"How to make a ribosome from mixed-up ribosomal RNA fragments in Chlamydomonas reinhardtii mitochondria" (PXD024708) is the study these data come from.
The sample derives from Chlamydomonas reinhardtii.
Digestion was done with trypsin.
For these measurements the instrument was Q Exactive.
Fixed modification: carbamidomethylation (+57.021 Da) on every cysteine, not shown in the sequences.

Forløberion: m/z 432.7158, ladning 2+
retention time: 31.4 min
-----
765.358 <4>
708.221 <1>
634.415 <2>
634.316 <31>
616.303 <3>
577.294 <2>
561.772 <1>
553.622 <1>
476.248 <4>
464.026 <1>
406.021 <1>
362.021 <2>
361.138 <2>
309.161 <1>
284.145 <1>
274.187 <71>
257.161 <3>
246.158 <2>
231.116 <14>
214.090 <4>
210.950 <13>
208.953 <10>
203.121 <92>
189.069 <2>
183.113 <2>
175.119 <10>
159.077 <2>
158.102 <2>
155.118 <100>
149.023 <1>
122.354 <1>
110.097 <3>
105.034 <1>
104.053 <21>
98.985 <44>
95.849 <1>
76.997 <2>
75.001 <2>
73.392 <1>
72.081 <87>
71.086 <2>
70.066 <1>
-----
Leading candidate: VMGTSDVR - confident, 99%
Mods: none
Precursor error: -0.1 ppm
Bond coverage: 6 of 7
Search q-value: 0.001
Measured neutral mass: 863.417 Da
Order taken from the database: S5-D6
Peak identities: Imm-V = 72.081, Imm-M = 104.053, int(GT) = 159.077, y1 = 175.119, int(MG) = 189.069, a2 = 203.121, b2 = 231.116, y2-NH3 = 257.161, y2 = 274.187, int(GTSD) = 361.138, y4 = 476.248, y5 = 577.294, y6-H2O = 616.303, y6 = 634.316, y7 = 765.358